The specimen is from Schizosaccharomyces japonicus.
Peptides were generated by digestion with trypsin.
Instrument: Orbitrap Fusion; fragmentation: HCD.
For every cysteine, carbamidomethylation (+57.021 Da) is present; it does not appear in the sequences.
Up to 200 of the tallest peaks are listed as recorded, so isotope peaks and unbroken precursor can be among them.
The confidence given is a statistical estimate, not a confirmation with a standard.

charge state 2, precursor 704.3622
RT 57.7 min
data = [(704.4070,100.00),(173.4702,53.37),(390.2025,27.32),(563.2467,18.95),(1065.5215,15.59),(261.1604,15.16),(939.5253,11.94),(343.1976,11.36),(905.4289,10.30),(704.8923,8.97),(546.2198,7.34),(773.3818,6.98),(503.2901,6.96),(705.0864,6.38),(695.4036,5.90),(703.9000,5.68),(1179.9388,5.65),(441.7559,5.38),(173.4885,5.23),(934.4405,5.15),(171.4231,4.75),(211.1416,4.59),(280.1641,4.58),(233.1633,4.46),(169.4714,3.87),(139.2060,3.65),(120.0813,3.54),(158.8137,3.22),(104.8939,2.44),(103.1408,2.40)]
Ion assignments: 120.0813 is immonium F, 233.1633 is a2, 261.1604 is b2, 343.1976 is y3, 390.2025 is b3, 503.2901 is b4, 563.2467 is int(PTSYN), 905.4289 is y8, 1065.5215 is b9
Interpretation: IFEIPTSYNPLN
Conf.: fairly high, 90%
Other contenders: none close
PTMs: none
Formula: C66H98N14O20
Monoisotopic mass: 1406.7082 Da
Error: +1.2 ppm
Matched intensity: 31%
Source protein: Haloacid dehalogenase-like hydrolase (odr1, B6JUX6)
Residues: 286-297
Taxon: Schizosaccharomyces japonicus
Measured neutral mass: 1406.710 Da
Order taken from the database: I1-F2, P5-N9, P10-N12